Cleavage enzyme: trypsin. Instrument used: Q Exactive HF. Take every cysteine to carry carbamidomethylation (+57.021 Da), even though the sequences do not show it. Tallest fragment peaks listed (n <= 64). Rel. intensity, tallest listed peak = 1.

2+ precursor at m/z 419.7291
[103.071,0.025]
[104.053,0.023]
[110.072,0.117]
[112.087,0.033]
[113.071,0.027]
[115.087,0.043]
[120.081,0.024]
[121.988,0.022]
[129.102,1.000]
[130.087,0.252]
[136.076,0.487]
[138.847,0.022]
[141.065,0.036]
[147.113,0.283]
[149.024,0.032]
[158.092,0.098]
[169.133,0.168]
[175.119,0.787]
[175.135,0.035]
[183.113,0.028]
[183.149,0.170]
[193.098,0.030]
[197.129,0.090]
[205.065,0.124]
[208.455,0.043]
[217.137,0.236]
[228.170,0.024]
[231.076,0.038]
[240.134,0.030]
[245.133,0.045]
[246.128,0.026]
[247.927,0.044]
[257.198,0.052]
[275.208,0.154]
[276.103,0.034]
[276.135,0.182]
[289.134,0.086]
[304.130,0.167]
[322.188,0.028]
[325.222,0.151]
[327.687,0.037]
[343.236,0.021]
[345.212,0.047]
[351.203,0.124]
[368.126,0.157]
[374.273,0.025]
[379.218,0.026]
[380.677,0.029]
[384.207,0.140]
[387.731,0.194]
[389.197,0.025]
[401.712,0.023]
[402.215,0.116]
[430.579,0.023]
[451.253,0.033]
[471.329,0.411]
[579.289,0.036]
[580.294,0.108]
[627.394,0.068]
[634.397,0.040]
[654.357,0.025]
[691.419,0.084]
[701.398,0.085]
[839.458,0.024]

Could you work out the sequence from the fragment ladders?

Precursor m/z = 419.7291, charge = 2+, neutral mass = 837.444 Da.

y series, read from the C-terminus, starting from water plus a proton (19.018):
y1 147.113: +128.095 = K
y2 275.208: +128.095 = K
y3 374.273: +99.065 = V
y4 471.329: +97.056 = P
y5 634.397: +163.068 = Y
y6 691.419: +57.022 = G
Delta mass, final y ion to intact peptide (MH+): 147.03 = M(+15.99)

b series (read from the N-terminus; start 1.007, a proton):
b2 205.065: +204.058 = perhaps G + M(+15.99) (order unknown)
b3 368.126: +163.061 = Y

The matching sequence is M(ox)GYPVKK, which has a calculated mass of 837.442 Da.

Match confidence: confident
Ions assigned:
| m/z | ion |
|---|---|
| 129.102 | y1-H2O |
| 136.076 | imm Y |
| 471.329 | y4 |
| 147.113 | y1 |
| 130.087 | y1-NH3 |
| 387.731 | parent-CH4SO(2+) |
| 304.130 | b3-CH4SO |
| 368.126 | b3 |
| 275.208 | y2 |
| 325.222 | int(PVK) |
| 205.065 | b2 |
| 691.419 | y6 |
| 257.198 | y2-H2O |
| 634.397 | y5 |
| 141.065 | b2-CH4SO |
| 374.273 | y3 |
| 104.053 | imm M |